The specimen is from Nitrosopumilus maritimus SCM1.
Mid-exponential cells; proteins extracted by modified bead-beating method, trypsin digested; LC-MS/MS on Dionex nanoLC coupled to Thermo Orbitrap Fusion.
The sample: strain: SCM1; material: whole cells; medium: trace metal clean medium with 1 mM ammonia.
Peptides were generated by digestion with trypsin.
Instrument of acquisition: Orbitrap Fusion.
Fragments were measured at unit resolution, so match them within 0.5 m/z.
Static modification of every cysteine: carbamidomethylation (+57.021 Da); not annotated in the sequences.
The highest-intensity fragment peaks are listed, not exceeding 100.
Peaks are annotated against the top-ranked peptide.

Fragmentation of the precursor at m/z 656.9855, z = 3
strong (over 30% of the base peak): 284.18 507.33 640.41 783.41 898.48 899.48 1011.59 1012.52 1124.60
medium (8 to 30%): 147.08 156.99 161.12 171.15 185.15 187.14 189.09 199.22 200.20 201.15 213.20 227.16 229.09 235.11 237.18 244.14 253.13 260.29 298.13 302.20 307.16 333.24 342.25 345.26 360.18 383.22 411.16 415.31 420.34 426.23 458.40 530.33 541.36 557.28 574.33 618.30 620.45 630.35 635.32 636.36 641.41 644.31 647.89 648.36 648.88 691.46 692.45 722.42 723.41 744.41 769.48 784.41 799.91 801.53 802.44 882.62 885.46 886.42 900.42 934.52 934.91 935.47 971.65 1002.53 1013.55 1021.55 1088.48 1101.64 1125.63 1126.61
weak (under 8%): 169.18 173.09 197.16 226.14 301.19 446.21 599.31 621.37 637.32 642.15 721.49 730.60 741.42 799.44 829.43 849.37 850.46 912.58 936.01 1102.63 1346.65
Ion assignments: 147.08: y1 +K; 307.16: y2 +C; 420.34: y3 +I; 507.33: y4 +S; 620.45: y5 +I; 691.46: y6 +A; 934.52: y8 +DQ; 1021.55: y9 +S; 898.48: y16^2; 173.09: b2 +AT; 244.14: b3 +A; 226.14: b3-18; 541.36: b6-17; 783.41: b8-18; 530.33: a6; 801.53: b8 or y7-18; 621.37: y5 isotope; 692.45: y6 isotope
Leading candidate: ATANTVNEFSDQAISICK
Chance of being right: 99%
PTMs: only the fixed ones | Calculated monoisotopic mass: 1967.9259 Da | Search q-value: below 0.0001 | Protein: Phosphoglycerate mutase (Nmar_0537, A9A220) | Location: 211-228 | Order not shown by the fragments: A1-T2, N4-F9, D11-Q12